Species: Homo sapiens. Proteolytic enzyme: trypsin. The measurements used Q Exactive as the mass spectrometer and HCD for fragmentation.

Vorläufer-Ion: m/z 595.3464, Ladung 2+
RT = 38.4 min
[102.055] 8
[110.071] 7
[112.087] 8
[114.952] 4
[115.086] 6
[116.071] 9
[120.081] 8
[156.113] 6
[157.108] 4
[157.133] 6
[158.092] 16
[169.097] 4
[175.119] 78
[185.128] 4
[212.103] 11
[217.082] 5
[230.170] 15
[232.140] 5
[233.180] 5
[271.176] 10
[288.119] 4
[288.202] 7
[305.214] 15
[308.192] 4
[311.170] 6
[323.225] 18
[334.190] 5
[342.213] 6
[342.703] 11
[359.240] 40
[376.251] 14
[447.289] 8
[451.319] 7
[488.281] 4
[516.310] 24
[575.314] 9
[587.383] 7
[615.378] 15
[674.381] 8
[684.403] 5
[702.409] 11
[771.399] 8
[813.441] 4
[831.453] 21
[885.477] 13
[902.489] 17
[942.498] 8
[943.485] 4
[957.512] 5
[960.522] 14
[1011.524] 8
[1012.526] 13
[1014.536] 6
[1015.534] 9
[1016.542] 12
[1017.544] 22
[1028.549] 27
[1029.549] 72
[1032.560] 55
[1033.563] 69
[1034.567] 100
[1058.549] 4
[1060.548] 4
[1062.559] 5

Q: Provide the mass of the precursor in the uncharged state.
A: 1188.678 Da, the result of (m/z minus 1.00728) times 2.

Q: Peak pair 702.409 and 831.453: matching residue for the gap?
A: Observed difference: 129.044. Matching residue: glutamate (E). Residue mass: 129.043.

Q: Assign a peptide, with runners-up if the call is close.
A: {"(+304.21)-PNVSEALR": "confident, 99%"}

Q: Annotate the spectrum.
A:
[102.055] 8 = Imm-E
[110.071] 7 = none
[112.087] 8 = Imm-R-NH3
[114.952] 4 = none
[115.086] 6 = none
[116.071] 9 = none
[120.081] 8 = none
[156.113] 6 = none
[157.108] 4 = y(1)-H2O
[157.133] 6 = none
[158.092] 16 = y(1)-NH3
[169.097] 4 = none
[175.119] 78 = y(1)
[185.128] 4 = none
[212.103] 11 = none
[217.082] 5 = none
[230.170] 15 = none
[232.140] 5 = none
[233.180] 5 = none
[271.176] 10 = y(2)-NH3
[288.119] 4 = int SEA
[288.202] 7 = y(2)
[305.214] 15 = tag ion
[308.192] 4 = none
[311.170] 6 = none
[323.225] 18 = none
[334.190] 5 = none
[342.213] 6 = y(3)-NH3
[342.703] 11 = none
[359.240] 40 = y(3)
[376.251] 14 = none
[447.289] 8 = none
[451.319] 7 = none
[488.281] 4 = y(4)
[516.310] 24 = b(2)
[575.314] 9 = y(5)
[587.383] 7 = a(3)
[615.378] 15 = b(3)
[674.381] 8 = y(6)
[684.403] 5 = b(4)-H2O
[702.409] 11 = b(4)
[771.399] 8 = y(7)-NH3
[813.441] 4 = b(5)-H2O
[831.453] 21 = b(5)
[885.477] 13 = none
[902.489] 17 = b(6)
[942.498] 8 = none
[943.485] 4 = none
[957.512] 5 = none
[960.522] 14 = none
[1011.524] 8 = none
[1012.526] 13 = none
[1014.536] 6 = none
[1015.534] 9 = none
[1016.542] 12 = none
[1017.544] 22 = none
[1028.549] 27 = none
[1029.549] 72 = none
[1032.560] 55 = none
[1033.563] 69 = none
[1034.567] 100 = none
[1058.549] 4 = none
[1060.548] 4 = none
[1062.559] 5 = none

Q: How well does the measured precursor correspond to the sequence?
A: Against the calculated m/z of 595.3466, the error is -0.4 ppm.

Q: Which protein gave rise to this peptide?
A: Alpha-ketoglutarate dehydrogenase component 4 (KGD4, P82909), residues 34 to 41.

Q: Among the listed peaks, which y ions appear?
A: y1, y2, y3, y4, y5 and y6.